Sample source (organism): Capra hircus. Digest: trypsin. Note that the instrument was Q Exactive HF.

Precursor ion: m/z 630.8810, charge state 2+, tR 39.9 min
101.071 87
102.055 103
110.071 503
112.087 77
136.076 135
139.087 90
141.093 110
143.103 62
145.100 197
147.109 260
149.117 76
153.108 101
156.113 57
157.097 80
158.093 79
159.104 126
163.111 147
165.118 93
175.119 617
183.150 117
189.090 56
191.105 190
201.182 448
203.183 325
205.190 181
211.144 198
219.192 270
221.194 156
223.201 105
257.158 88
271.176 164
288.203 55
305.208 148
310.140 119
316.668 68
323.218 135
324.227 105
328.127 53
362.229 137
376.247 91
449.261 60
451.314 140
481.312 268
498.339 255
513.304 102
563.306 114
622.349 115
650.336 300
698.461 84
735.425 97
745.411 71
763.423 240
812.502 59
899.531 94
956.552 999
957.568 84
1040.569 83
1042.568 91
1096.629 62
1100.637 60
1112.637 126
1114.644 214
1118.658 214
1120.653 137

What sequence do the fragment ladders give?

At charge 2+, a precursor m/z of 630.8810 gives a neutral mass of 1259.747 Da.

y ladder (C-terminus first), start = water + proton (19.018):
y1 175.119: +156.101 = R
y2 288.203: +113.084 = L/I
y4 498.339: +210.136 = tentatively L/I + P, order unknown
y6 698.461: +200.122 = tentatively L/I + S, or T + V, order unknown
y7 812.502: +114.041 = N
y8 899.531: +87.029 = S
End of the y ladder to MH+: 361.22 = G with the terminal +304.21

The b ladder begins at 1.007 (a proton) and is read from the N-terminus:
b1 362.229: +361.222 = G with the terminal +304.21
b2 449.261: +87.032 = S
b3 563.306: +114.045 = N
b4 650.336: +87.030 = S
b5 763.423: +113.087 = L/I

That gives [+304.2054]-GSNSL[210.136 Da]LR; these steps do not settle the rest. I and L are not distinguished.

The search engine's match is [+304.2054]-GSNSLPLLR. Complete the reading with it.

210.136 = PL (calculated 210.137)
Whole peptide: calculated 1259.750 Da, measured 1259.747.

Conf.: firm
Fragment matches: 112.087 = imm(R-NH3), 158.093 = y1-NH3, 175.119 = y1, 271.176 = y2-NH3, 288.203 = y2, 324.227 = int LPL, 362.229 = b1, 449.261 = b2, 481.312 = y4-NH3, 498.339 = y4, 563.306 = b3, 622.349 = a4, 650.336 = b4, 698.461 = y6, 735.425 = a5, 745.411 = b5-H2O, 763.423 = b5, 812.502 = y7, 899.531 = y8, 956.552 = b7-NH3